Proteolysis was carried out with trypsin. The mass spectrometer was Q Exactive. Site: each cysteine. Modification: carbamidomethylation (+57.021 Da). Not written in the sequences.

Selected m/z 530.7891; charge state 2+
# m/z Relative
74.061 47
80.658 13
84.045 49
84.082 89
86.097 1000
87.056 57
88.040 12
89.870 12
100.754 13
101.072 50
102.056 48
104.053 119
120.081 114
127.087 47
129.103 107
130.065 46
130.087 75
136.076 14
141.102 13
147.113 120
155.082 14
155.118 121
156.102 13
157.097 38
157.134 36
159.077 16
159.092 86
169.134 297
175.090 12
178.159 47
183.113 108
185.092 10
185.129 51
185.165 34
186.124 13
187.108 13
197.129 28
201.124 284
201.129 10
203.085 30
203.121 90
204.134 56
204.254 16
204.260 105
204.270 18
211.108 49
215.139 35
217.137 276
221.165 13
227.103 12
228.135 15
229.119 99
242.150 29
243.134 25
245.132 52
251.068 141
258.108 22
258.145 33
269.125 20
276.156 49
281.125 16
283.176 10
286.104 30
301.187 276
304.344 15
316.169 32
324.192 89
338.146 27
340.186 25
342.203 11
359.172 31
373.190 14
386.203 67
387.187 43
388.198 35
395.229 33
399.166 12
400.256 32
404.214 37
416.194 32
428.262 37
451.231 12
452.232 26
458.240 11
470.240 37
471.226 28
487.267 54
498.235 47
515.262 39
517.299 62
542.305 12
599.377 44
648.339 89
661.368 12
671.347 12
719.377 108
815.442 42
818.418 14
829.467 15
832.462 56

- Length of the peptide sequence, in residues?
  9 residues in total.

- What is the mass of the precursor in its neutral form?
  Neutral mass = 2 × (m/z − 1.00728) = 1059.564 Da.

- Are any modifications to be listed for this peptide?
  No, nothing to report.

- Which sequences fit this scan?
  - EVLAMIQEK | almost certain

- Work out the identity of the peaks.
  84.05 is E-H2O immonium | 84.08 is K-NH3 immonium | 86.10 is L/I immonium | 101.07 is Q immonium | 102.06 is a1 | 104.05 is M immonium | 129.10 is y1-H2O | 130.09 is y1-NH3 | 147.11 is y1 | 157.13 is int(LA-CO) | 175.09 is int(AM-CO) | 185.13 is int(LA) | 201.12 is a2 | 203.09 is int(AM) | 211.11 is b2-H2O | 217.14 is int(MI-CO) | 229.12 is b2 | 242.15 is int(IQ) | 245.13 is int(MI) | 258.11 is int(QE) | 258.15 is y2-H2O | 276.16 is y2 | 316.17 is int(LAM) | 324.19 is b3-H2O | 342.20 is b3 | 373.19 is int(MIQ) | 386.20 is y3-H2O | 387.19 is y3-NH3 | 395.23 is b4-H2O | 404.21 is y3 | 517.30 is y4 | 648.34 is y5 | 719.38 is y6 | 815.44 is y7-NH3 | 832.46 is y7

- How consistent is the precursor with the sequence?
  theoretical_mz=530.7890; error=+0.2 ppm.

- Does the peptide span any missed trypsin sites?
  No, none.

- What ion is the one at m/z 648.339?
  The ion y5 accounts for m/z 648.339: the last 5 residues (MIQEK), charge 1+.

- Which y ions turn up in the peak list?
  y1, y2, y3, y4, y5, y6 and y7.